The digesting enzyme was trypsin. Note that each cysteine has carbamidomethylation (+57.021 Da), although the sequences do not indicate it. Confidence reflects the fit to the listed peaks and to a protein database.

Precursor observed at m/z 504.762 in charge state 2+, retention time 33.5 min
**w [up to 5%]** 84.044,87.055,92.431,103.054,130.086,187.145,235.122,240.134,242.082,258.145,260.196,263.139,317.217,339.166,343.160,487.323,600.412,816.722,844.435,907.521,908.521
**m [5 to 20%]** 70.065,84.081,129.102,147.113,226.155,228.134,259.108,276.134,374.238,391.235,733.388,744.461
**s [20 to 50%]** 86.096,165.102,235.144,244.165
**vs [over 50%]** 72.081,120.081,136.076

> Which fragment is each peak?
147.113 = y1, 244.165 = y2, 391.235 = y3, 733.388 = y6, 276.134 = b2, 129.102 = y1-H2O, 130.086 = y1-NH3, 226.155 = y2-H2O, 259.108 = b2-NH3, 228.134 = internal NL, 343.160 = internal NLD, 70.065 = immonium P, 84.044 = immonium Q-NH3, 84.081 = immonium K-NH3, 86.096 = immonium L/I, 87.055 = immonium N, 120.081 = immonium F

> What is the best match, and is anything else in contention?
FQNLDFPK
Certainty: 0.95
Likely interfering peptide: VYGSLIGGIK [z=2] - 260.196 = y2, 263.139 = b2, 317.217 = y3, 374.238 = y4, 487.323 = y5, 600.412 = y6, 744.461 = y8, 907.521 = y9